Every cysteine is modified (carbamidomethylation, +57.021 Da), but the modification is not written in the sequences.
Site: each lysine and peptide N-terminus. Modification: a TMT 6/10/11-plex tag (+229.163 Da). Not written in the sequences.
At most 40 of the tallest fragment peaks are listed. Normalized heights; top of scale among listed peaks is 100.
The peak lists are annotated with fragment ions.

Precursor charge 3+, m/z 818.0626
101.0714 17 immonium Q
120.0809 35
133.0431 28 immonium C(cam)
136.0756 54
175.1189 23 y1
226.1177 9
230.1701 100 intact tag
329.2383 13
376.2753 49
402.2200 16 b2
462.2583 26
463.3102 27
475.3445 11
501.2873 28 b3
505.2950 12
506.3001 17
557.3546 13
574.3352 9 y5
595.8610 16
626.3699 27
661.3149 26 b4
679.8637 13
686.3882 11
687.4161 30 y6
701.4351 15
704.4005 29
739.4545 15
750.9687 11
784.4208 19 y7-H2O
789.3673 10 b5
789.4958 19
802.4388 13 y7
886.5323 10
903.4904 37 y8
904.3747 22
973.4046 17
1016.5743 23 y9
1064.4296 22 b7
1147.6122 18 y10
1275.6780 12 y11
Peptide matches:
* GDVCQDCIQMITDIQTAVR | 99%
PTMs: only the fixed ones; Formula: C97[13C]4H171N28[15N]O35S3; Specificity: one end was not made by the enzyme; Stretches of unproven order: G1-D2, D6-C7, Q15-V18

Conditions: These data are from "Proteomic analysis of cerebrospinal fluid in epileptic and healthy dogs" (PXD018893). Species sampled: Canis lupus familiaris. CSF proteins (35 µg) reduced, alkylated, acetone-precipitated, trypsin-digested, TMT sixplex labelled with pooled internal standard; nanoLC on 50 cm PepMap C18, 120 min gradient, Q Exactive Plus positive mode DDA Top8 with HCD. Recorded for this sample: material: cerebrospinal fluid. The peptides come from proteins digested with trypsin. For these measurements the instrument was Q Exactive Plus.